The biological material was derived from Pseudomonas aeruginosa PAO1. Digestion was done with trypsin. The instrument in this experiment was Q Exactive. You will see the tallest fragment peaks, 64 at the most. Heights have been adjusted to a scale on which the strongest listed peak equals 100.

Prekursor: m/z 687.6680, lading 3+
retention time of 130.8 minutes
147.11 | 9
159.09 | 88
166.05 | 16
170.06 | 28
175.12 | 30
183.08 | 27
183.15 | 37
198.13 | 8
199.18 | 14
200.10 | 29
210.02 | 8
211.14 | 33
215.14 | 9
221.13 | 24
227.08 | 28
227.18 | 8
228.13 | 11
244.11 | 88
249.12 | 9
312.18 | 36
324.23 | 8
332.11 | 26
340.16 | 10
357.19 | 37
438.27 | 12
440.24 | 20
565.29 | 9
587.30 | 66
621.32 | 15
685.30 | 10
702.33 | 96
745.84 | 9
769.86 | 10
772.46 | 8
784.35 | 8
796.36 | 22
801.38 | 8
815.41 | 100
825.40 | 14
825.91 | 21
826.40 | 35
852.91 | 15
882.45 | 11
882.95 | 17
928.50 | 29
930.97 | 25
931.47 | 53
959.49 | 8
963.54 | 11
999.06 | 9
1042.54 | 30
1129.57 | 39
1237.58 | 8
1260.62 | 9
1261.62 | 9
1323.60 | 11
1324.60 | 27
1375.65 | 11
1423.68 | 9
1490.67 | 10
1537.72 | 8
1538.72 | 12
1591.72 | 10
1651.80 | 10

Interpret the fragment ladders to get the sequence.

Given a precursor m/z of 687.6680 and a charge of 3+, the neutral mass equals 2059.982 Da.

y ladder from the C-terminus, baseline water + proton = 19.018:
y1 175.12: +156.10 = R
y2 312.18: +137.06 = H
y3 440.24: +128.06 = Q
y4 587.30: +147.06 = F
y5 702.33: +115.03 = D
y6 815.41: +113.08 = L/I
y7 928.50: +113.09 = L/I
y8 1042.54: +114.04 = N
y9 1129.57: +87.03 = S
y10 1260.62: +131.05 = M
y11 1375.65: +115.03 = D
y12 1490.67: +115.02 = D
y13 1591.72: +101.05 = T
Spacing between the final y ion and MH+: 469.27 = an unread stretch

b series, read from the N-terminus, starting from a proton (1.007):
b2 244.11: +243.10 = a gap that may be D + K, or D + Q, or E + N, or G + W (this step gives no order)
b3 357.19: +113.08 = L/I
b? 801.38: +444.19 = an unread stretch

b 357.19 plus y 1591.72 differs from the neutral mass plus two protons by 113.09 = L/I

That gives <243.10>LLTDDMSNLLDFQHR; these steps do not settle the rest. Leu and Ile weigh the same, so both are written L.

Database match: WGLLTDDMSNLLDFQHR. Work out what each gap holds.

The gap of 243.10 is WG, calculated 243.101.
Calculated mass 2059.979 Da; observed 2059.982 Da.

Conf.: 99%
Peak labels: 175.12 [y1]; 312.18 [y2]; 440.24 [y3]; 587.30 [y4]; 702.33 [y5]; 815.41 [y6]; 928.50 [y7]; 1042.54 [y8]; 1129.57 [y9]; 565.29 [y9²⁺]; 1260.62 [y10]; 1375.65 [y11]; 1490.67 [y12]; 745.84 [y12²⁺]; 1591.72 [y13]; 796.36 [y13²⁺]; 852.91 [y14²⁺]; 244.11 [b2]; 357.19 [b3]; 801.38 [b7]; 685.30 [y5-NH3]; 199.18 [internal-LL-CO]; 215.14 [internal-LT]; 227.18 [internal-LL]; 228.13 [internal-NL]; 332.11 [internal-TDD]; 159.09 [imm. W]; 1261.62 [y10 isotope]